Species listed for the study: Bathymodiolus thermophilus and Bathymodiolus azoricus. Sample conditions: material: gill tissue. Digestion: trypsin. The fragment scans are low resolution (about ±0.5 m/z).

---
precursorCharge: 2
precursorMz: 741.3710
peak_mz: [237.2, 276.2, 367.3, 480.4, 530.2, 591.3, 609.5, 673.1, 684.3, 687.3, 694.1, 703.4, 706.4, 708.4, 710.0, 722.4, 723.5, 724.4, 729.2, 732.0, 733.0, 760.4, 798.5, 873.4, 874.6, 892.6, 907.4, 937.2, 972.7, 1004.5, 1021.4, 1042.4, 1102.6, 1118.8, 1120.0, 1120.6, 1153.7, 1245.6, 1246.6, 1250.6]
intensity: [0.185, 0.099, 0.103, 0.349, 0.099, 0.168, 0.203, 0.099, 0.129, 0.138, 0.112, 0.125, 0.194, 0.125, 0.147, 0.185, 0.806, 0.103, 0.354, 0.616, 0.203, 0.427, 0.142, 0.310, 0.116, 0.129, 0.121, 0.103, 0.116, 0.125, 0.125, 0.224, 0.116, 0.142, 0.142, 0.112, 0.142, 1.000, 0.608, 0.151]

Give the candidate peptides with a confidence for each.
HVSGEVIGLENDGR
Reliability: firm

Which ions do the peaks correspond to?
b2 (237.2), b6-H2O (591.3), b6 (609.5), y13++ (673.1), y6 (703.4), b7 (722.4), prec-H2O++ (732.0), y7 (760.4), y8 (873.4), b9 (892.6), y9 (972.7), b10 (1021.4), y12 (1245.6), y12 isotope (1246.6), b12 (1250.6)